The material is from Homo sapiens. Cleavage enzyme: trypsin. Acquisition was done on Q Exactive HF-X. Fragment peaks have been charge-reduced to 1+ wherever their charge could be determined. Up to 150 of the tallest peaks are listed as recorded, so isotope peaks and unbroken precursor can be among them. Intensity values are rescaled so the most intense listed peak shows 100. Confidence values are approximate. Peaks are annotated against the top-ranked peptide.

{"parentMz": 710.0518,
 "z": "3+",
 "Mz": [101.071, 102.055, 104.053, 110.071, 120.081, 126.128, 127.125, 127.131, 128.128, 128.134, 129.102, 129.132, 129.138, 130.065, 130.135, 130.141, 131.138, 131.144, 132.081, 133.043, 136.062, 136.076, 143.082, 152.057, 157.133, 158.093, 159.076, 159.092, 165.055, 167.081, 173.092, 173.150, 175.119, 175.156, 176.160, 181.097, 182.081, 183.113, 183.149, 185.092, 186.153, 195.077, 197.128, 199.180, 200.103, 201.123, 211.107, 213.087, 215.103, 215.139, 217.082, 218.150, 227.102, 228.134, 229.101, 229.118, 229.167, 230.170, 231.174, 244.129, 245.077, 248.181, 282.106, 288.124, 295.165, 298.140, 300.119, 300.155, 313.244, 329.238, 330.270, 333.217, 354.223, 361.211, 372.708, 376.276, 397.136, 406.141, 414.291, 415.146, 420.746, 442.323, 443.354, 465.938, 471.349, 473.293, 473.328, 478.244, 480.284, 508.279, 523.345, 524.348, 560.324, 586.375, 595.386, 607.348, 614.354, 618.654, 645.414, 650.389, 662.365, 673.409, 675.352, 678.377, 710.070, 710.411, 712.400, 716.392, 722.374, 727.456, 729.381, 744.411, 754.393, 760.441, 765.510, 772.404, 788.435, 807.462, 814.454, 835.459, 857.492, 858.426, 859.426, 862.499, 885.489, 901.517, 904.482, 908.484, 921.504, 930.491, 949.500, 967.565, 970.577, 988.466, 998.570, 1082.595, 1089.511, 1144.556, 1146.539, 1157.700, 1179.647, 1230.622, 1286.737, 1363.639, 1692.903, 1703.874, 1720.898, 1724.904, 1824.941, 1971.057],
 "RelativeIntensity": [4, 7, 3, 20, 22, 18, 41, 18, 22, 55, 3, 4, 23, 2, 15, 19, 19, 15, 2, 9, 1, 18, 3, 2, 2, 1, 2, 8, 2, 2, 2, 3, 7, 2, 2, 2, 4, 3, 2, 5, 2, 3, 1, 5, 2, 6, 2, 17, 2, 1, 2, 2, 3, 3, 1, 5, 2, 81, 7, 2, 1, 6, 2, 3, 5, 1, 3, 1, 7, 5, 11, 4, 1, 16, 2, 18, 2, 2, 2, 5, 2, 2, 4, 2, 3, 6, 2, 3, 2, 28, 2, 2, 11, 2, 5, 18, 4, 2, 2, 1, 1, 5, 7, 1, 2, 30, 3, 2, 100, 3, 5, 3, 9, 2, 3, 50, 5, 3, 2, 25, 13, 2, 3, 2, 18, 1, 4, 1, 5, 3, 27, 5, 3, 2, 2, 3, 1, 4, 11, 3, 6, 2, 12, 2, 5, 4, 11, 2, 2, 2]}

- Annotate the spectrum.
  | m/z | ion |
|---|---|
| 722.374 | b4 |
| 230.170 | intact tag |
| 128.134 | tag reporter |
| 772.404 | int PDSDK[+229.1629] |
| 127.125 | tag reporter |
| 508.279 | b2 |
| 949.500 | b6 |
| 835.459 | b5 |
| 129.138 | tag reporter |
| 120.081 | F immonium |
| 128.128 | tag reporter |
| 130.141 | tag reporter |
| 131.138 | tag reporter |
| 607.348 | b3 |
| 126.128 | tag reporter |
| 136.076 | Y immonium |
| 885.489 | int PDSDK[+229.1629]I |
| 127.131 | tag reporter |
| 361.211 | b1 |
| 131.144 | tag reporter |
| 130.135 | tag reporter |
| 560.324 | int SDK[+229.1629] |
| 1720.898 | b11 |
| 675.352 | int DSDK[+229.1629] |
| 231.174 | intact tag isotope |
| 1179.647 | y8 |
| 673.409 | int SDK[+229.1629]I |
| 295.165 | y2 |
| 415.146 | int PDSD |
| 921.504 | a6 |
| 1692.903 | a11 |
| 967.565 | y6 |
| 1703.874 | b11-NH3 |
| 1144.556 | b8-NH3 |
| 333.217 | a1 |
| 182.081 | y1 |
| 129.132 | tag reporter |
| 765.510 | y4 |
| 807.462 | a5 |
| 104.053 | M immonium |
| 300.119 | int PDS |
| 1082.595 | y7 |
| 1363.639 | b10 |
| 480.284 | a2 |
| 586.375 | int DK[+229.1629]I |
| 282.106 | int PDS-H2O |
| 908.484 | b12-H2O 2+ |

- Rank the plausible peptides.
  1) [+229.1629]-MFVDLNPDSDK[+229.1629]IIY, high, 99%

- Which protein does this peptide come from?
  Guanine nucleotide-binding protein subunit alpha-11 (GNA11, P29992), residues 312 to 325 (shared; other genes: 1).